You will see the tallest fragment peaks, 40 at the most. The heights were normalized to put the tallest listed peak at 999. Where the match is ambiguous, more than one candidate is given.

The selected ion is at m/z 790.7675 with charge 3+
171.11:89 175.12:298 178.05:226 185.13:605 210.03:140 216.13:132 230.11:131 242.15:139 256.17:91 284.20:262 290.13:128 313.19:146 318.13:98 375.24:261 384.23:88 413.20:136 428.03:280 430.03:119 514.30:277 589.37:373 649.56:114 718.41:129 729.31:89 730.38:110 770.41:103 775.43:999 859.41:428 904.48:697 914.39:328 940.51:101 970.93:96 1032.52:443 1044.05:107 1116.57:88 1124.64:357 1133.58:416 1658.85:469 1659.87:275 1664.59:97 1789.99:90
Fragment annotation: 175.12 is y1, 375.24 is y3, 589.37 is y5, 718.41 is y6, 775.43 is y7, 904.48 is y8, 1032.52 is y9, 1133.58 is y10, 1658.85 is y15, 1044.05 is y20++, 185.13 is b2, 284.20 is b3, 1124.64 is b12, 1116.57 is y10-NH3, 171.11 is int AV, 216.13 is int SK, 230.11 is int TQ, 242.15 is int AVA, 313.19 is int SKP, 384.23 is int ASKP, 413.20 is int PSVE
Peptide call: IAVAAASKPSVEITQEGETLSIR
Conf.: very high, 99%
Runners-up: none close
PTMs: none | Precursor error: +0.2 ppm | Backbone bonds with an ion: 12 of 22 | Precursor neutral mass: 2369.281 Da | Order not shown by the fragments: I1-A2, A4-K8, P9-E12, T19-L20, S21-I22

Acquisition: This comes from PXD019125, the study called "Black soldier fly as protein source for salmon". Sample organism: Salmo salar. Experimental condition: material: skin mucus; time: 7 weeks of feeding. Digestion protease: trypsin. Instrument: Q Exactive; fragmentation: HCD.